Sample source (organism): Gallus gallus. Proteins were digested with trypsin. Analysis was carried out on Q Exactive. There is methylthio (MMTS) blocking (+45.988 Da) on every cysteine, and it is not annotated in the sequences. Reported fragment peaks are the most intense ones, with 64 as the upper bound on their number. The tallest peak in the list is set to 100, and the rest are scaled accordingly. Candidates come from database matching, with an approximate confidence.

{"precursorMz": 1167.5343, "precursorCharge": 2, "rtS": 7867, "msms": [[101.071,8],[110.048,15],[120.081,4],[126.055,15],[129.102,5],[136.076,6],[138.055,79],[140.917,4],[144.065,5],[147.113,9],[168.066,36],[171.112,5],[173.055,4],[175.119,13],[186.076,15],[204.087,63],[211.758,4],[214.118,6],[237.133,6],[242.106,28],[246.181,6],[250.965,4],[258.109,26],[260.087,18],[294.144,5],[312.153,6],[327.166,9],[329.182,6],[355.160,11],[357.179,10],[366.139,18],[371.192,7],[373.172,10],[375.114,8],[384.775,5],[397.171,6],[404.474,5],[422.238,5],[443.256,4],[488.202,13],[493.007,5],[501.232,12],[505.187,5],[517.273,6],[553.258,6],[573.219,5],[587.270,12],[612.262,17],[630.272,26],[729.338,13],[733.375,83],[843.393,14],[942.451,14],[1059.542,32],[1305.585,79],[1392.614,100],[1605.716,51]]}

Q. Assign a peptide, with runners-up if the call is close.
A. DGSIQEVNVSPCPTQPCQLVK
Estimated probability: 99%

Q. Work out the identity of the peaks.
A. 101.07 = imm. Q; 129.10 = y1-H2O; 147.11 = y1; 173.06 = b2; 214.12 = int VN; 246.18 = y2; 258.11 = int QE; 260.09 = b3; 327.17 = int PTQ; 329.18 = int SIQ; 355.16 = b4-H2O; 357.18 = int QEV; 371.19 = int IQE; 373.17 = b4; 375.11 = int QPC; 488.20 = int PCQL; 501.23 = b5; 573.22 = int PCPTQ; 587.27 = int PCQLV; 612.26 = b6-H2O; 630.27 = b6; 729.34 = b7; 733.38 = y6; 843.39 = b8; 942.45 = b9; 1059.54 = y9; 1305.59 = y11; 1392.61 = y12; 1605.72 = y14

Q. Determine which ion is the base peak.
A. Ion y12 is the peak at m/z 1392.614: the last 12 residues (SPCPTQPCQLVK), charge 1+.

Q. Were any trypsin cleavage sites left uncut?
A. It has none.